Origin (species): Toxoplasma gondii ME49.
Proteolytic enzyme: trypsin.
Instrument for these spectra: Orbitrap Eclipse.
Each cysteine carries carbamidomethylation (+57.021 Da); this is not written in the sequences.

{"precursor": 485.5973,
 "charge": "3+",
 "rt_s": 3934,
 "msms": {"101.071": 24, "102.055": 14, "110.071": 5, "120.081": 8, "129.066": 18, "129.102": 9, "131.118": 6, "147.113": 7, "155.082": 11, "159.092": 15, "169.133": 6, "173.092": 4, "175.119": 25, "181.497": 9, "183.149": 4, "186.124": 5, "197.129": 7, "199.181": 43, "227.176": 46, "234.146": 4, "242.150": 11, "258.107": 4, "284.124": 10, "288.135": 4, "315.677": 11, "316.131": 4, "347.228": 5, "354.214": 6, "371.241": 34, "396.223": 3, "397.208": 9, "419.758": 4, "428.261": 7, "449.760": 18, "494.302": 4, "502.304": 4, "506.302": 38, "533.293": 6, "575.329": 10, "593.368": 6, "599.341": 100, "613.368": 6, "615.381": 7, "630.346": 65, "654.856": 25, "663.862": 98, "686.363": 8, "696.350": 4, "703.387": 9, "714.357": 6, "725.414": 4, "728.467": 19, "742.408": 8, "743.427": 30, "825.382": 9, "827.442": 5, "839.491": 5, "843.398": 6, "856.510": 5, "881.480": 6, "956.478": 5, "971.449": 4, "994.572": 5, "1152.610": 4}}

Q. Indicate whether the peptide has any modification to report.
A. Negative.

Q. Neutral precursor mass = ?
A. 1453.770 Da, found by subtracting 1.00728 from the m/z and multiplying the difference by 3.

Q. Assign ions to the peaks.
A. [(175.119, "y1 +R"), (371.241, "y3 +PV"), (186.124, "y3++"), (613.368, "y5 +EL"), (742.408, "y6 +E"), (449.760, "y7++ +R"), (506.302, "y8++ +I"), (599.341, "y9++ +W"), (663.862, "y10++ +E"), (129.066, "b2 +GA"), (258.107, "b3 +E"), (971.449, "b8"), (354.214, "y3-NH3"), (881.480, "y7-NH3"), (994.572, "y8-NH3"), (654.856, "y10-H2O++"), (696.350, "b6-NH3"), (825.382, "b7-NH3"), (101.071, "a2"), (169.133, "internal PV-CO"), (197.129, "internal PV"), (288.135, "internal EW-CO"), (316.131, "internal EW"), (102.055, "immonium E"), (159.092, "immonium W")]

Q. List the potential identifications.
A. GAEWIREELPVR
How sure: 99%
Not ruled out: none close
Likely interfering peptide: LLLPGELSK, 2+, precursor 485.30. Ions: y1 147.113, b2 227.176, y2 234.146, y3 347.228, y5 533.293, y6 630.346, y7 743.427, y8 856.510